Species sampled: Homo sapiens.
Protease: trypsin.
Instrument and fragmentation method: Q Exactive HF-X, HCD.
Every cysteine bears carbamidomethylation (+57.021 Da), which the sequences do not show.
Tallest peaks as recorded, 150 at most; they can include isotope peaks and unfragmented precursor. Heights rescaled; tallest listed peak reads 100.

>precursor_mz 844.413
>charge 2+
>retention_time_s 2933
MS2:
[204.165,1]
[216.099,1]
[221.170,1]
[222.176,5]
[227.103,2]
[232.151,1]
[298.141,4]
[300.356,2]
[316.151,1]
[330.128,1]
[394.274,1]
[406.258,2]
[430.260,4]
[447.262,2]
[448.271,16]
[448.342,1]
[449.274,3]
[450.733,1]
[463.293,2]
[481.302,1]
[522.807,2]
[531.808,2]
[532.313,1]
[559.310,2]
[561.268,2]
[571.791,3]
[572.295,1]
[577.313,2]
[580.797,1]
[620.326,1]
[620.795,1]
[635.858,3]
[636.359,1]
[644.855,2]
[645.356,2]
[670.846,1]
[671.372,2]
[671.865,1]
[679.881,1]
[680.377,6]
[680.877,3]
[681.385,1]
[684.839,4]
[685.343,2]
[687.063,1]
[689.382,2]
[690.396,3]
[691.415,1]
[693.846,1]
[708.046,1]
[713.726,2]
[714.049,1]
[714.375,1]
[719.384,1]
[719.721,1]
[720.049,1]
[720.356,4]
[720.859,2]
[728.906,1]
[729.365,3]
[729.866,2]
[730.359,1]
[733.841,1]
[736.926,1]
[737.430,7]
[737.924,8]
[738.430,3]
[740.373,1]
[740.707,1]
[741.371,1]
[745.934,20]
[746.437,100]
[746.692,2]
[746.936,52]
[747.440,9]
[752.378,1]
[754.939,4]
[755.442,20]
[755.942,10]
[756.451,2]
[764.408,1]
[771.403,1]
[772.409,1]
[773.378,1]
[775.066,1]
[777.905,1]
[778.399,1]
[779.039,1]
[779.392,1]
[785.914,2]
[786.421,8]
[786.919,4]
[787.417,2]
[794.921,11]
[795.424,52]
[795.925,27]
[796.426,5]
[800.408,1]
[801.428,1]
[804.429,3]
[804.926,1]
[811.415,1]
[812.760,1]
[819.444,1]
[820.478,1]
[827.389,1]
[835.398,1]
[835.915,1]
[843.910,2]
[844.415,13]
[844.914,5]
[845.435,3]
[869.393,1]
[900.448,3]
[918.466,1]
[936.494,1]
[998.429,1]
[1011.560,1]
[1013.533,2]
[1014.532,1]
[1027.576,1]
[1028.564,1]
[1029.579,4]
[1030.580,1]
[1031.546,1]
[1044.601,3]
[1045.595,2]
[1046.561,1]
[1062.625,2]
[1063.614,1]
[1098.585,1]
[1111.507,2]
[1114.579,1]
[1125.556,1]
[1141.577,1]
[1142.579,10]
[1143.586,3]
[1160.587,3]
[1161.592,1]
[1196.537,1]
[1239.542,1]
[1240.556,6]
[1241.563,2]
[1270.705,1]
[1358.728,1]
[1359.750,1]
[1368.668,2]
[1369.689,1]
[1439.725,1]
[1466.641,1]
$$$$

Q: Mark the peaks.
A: y(2)-H2O (204.165) | y(2) (222.176) | b(2)-H3PO4 (232.151) | PEA internal (298.141) | b(2) (330.128) | b(3)-H3PO4 (394.274) | y(4)-H2O (430.260) | y(4) (448.271) | y(4) iso1 (449.274) | b(7)-H3PO4++ (450.733) | b(4)-H3PO4 (561.268) | b(9)-H3PO4++ (571.791) | b(9)-H3PO4++ iso1 (572.295) | y(5) (577.313) | y(11)-H2O++ (670.846) | b(11)-H3PO4++ (684.839) | b(11)-H3PO4++ iso1 (685.343) | y(6) (690.396) | b(12)-H3PO4++ (720.356) | b(12)-H3PO4++ iso1 (720.859) | b(6)-H3PO4 (771.403) | b(6)-H3PO4 iso1 (772.409) | p-H3PO4++ (795.424) | p-H3PO4++ iso1 (795.925) | p-H3PO4++ iso2 (796.426) | y(7)-H2O (801.428) | y(7) (819.444) | p++ (844.415) | p++ iso1 (844.914) | b(6) (869.393) | b(7)-H3PO4 (900.448) | b(7) (998.429) | y(9)-H2O (1011.560) | b(8)-H3PO4 (1013.533) | b(8)-H3PO4 iso1 (1014.532) | y(9) (1029.579) | y(9) iso1 (1030.580) | b(8) (1111.507) | b(9)-H3PO4 (1142.579) | b(9)-H3PO4 iso1 (1143.586) | b(9) (1240.556) | b(9) iso1 (1241.563) | b(11)-H3PO4 (1368.668) | b(11) (1466.641)

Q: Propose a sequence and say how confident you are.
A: R[Label:13C(6)]S[Phospho]R[Label:13C(6)]S[Phospho]PLELEPEAK[Label:2H(4)] [confident, 99%]

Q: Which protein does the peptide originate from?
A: DNA damage-binding protein 2 (DDB2, Q92466), residues 23 to 35.

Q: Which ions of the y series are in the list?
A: y2, y4, y5, y6, y7 and y9.

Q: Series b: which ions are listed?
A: b2, b6, b7, b8, b9 and b11.